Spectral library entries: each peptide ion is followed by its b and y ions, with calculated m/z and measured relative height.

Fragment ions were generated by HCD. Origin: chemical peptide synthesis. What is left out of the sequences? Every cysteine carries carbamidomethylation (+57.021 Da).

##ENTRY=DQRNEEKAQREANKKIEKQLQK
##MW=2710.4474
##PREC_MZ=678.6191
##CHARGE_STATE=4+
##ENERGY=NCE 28
913.47|9 b15++,
886.54|42 y7+,
855.79|43 b21+++,
849.42|58 b14++,
813.10|26 b20+++,
785.37|10 b13++,
775.41|10 b19+++,
773.45|23 y6+,
772.32|15 b6+,
732.72|14 b18+++,
728.35|4 b12++,
692.83|5 b11++,
690.02|33 b17+++,
647.01|35 b16+++,
644.41|15 y5+,
643.28|11 b5+,
609.31|100 b15+++,
571.87|4 y9++,
566.62|16 b14+++,
516.31|7 y4+,
507.82|35 y8++,
443.77|10 y7++,
388.26|6 y3+,
275.17|9 y2+,
147.11|25 y1+

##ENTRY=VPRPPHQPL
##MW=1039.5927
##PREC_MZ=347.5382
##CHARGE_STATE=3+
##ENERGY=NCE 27
844.48|1 y7+,
812.45|1 b7+,
688.38|22 y6+,
684.39|14 b6+,
591.32|1 y5+,
547.34|1 b5+,
494.27|1 y4+,
471.27|67 y8++,
455.26|3 b8++,
450.28|1 b4+,
422.74|2 y7++,
406.73|32 b7++,
353.23|1 b3+,
342.70|9 b6++,
229.15|100 y2+,
225.64|1 b4++,
197.13|1 b2+,
132.10|6 y1+

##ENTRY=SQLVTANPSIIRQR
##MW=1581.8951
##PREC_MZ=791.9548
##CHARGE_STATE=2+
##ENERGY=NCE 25
1408.79|37 b13+,
1254.73|12 y11+,
1155.66|43 y10+,
1054.61|30 y9+,
983.57|30 y8+,
869.53|62 y7+,
714.38|29 b7+,
684.41|37 y12++,
627.87|24 y11++,
600.34|17 b6+,
578.33|14 y10++,
572.36|13 y4+,
529.30|18 b5+,
492.29|14 y8++,
435.27|15 y7++,
428.25|43 b4+,
329.18|100 b3+,
303.18|32 y2+,
216.10|62 b2+,
175.12|72 y1+

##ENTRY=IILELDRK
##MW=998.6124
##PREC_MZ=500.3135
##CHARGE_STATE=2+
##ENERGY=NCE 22
886.54|5 y7+,
853.51|4 b7+,
773.45|100 y6+,
697.41|10 b6+,
660.37|28 y5+,
582.39|2 b5+,
531.32|17 y4+,
469.30|8 b4+,
443.77|23 y7++,
427.26|1 b7++,
418.24|7 y3+,
387.23|59 y6++,
340.26|9 b3+,
330.69|1 y5++,
303.21|22 y2+,
227.18|59 b2+,
147.11|4 y1+

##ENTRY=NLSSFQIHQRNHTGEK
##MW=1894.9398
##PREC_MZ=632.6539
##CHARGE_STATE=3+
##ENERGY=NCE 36
1219.63|10 y10+,
1106.54|25 y9+,
969.49|16 y8+,
891.46|4 y15++,
841.43|12 y7+,
834.91|100 y14++,
791.40|40 y13++,
782.39|8 b13++,
747.88|18 y12++,
685.33|3 y6+,
674.35|18 y11++,
610.32|10 y10++,
571.28|11 y5+,
553.78|16 y9++,
434.22|25 y4+,
333.18|14 y3+,
228.13|23 b2+,
147.11|15 y1+

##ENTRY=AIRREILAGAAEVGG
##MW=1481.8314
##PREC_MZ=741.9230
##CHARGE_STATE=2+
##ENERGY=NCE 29
1142.62|2 y12+,
923.58|2 b8+,
704.41|13 b14++,
675.90|24 b13++,
649.86|1 y13++,
631.30|2 y8+,
626.37|100 b5+,
626.36|100 b12++,
561.84|10 b11++,
526.32|6 b10++,
497.33|4 b4+,
490.80|2 b9++,
462.29|4 b8++,
432.21|1 y5+,
426.77|2 b7++,
361.17|1 y4+,
341.23|3 b3+,
232.13|7 y3+,
133.06|3 y2+

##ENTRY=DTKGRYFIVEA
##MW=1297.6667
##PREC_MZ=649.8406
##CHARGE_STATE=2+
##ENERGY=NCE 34
1209.63|4 b10+,
1082.60|11 y9+,
1080.58|51 b9+,
981.52|100 b8+,
954.50|50 y8+,
897.48|2 y7+,
868.43|64 b7+,
721.36|9 b6+,
605.32|9 b10++,
592.33|4 y10++,
558.30|12 b5+,
541.80|5 y9++,
540.80|24 b9++,
491.26|61 b8++,
477.76|49 y8++,
434.72|41 b7++,
431.25|1 y4+,
402.20|1 b4+,
361.19|4 b6++,
318.17|15 y3+,
279.65|2 b5++,
219.10|22 y2+,
217.08|16 b2+

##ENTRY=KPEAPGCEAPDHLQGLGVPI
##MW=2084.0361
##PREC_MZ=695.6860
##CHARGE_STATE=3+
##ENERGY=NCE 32
1402.64|1 b13+,
1289.56|1 b12+,
1152.50|1 b11+,
940.42|2 b9+,
928.95|8 b18++,
879.42|21 b17++,
869.38|1 b8+,
865.93|1 y17++,
850.91|5 b16++,
794.36|9 b15++,
765.85|6 b14++,
740.34|1 b7+,
701.82|4 b13++,
645.28|7 b12++,
470.71|1 b9++,
435.19|1 b8++,
426.23|5 b4+,
385.24|1 y4+,
355.20|2 b3+,
328.22|1 y3+,
229.15|100 y2+,
226.15|3 b2+,
132.10|1 y1+

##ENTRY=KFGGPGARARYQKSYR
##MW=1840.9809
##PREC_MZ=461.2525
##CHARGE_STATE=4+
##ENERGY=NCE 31
844.43|1 y6+,
783.92|1 y14++,
755.41|1 y13++,
681.37|1 y5+,
645.35|1 b12++,
615.32|1 b7+,
571.97|100 y15+++,
556.63|1 b15+++,
553.31|1 y4+,
544.29|1 b6+,
536.29|1 y8++,
522.95|41 y14+++,
503.94|2 y13+++,
502.28|1 b14+++,
487.27|1 b5+,
484.93|1 y12+++,
473.27|1 b13+++,
425.21|1 y3+,
422.72|1 y6++,
390.21|1 b4+,
338.18|1 y2+,
276.17|1 b2+,
175.12|2 y1+

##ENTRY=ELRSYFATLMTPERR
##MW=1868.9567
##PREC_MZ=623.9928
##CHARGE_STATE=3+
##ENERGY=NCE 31
1539.75|11 b13+,
1212.61|3 b10+,
1081.57|10 b9+,
968.48|17 b8+,
902.49|2 y7+,
867.44|12 b7+,
848.43|9 b14++,
796.40|5 b6+,
789.40|12 y6+,
736.37|25 y12++,
692.86|8 y11++,
658.36|15 y5+,
657.33|2 b11++,
649.33|5 b5+,
611.32|18 y10++,
606.81|1 b10++,
557.32|28 y4+,
541.29|8 b9++,
537.79|7 y9++,
502.27|7 y8++,
486.27|1 b4+,
484.75|9 b8++,
460.26|1 y3+,
451.75|7 y7++,
434.22|5 b7++,
399.24|5 b3+,
395.21|8 y6++,
331.22|5 y2+,
329.69|9 y5++,
279.16|16 y4++,
243.13|2 b2+,
175.12|31 y1+,
166.11|100 y2++

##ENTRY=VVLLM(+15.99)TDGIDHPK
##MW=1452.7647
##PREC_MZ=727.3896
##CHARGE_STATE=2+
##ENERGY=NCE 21
1255.64|15 y11+,
1210.61|17 b11+,
1142.55|20 y10+,
1029.47|32 y9+,
882.43|25 y8+,
781.38|13 y7+,
677.86|11 y12++,
666.36|22 y6+,
628.32|100 y11++,
605.81|11 b11++,
571.78|27 y10++,
496.25|12 y4+,
312.23|28 b3+,
244.17|33 y2+,
199.14|16 b2+,
147.11|15 y1+

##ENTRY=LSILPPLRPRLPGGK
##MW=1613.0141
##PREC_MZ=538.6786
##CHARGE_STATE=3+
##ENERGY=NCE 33
750.97|97 y14++,
724.45|2 y7+,
707.46|69 y13++,
650.91|57 y12++,
594.37|100 y11++,
545.85|3 y10++,
358.21|2 y4+,
314.21|6 b3+,
261.16|2 y3+,
204.13|1 y2+,
201.12|18 b2+,
147.11|5 y1+

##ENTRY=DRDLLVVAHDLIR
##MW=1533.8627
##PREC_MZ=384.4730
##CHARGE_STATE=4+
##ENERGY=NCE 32
823.48|8 y7+,
724.41|55 y6+,
712.40|2 b6+,
653.37|30 y5+,
613.33|36 b5+,
518.32|2 y9++,
516.31|55 y4+,
500.25|85 b4+,
461.78|12 y8++,
412.24|24 y7++,
401.29|30 y3+,
387.16|100 b3+,
362.71|43 y6++,
327.19|79 y5++,
288.20|5 y2+,
272.14|28 b2+,
194.08|3 b3++,
175.12|30 y1+

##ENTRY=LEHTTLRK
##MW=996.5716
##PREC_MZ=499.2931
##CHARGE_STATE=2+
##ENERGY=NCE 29
755.45|23 y6+,
618.39|32 y5+,
517.35|11 y4+,
442.75|26 y7++,
426.24|6 b7++,
380.19|23 b3+,
378.23|100 y6++,
243.13|5 b2+,
147.11|8 y1+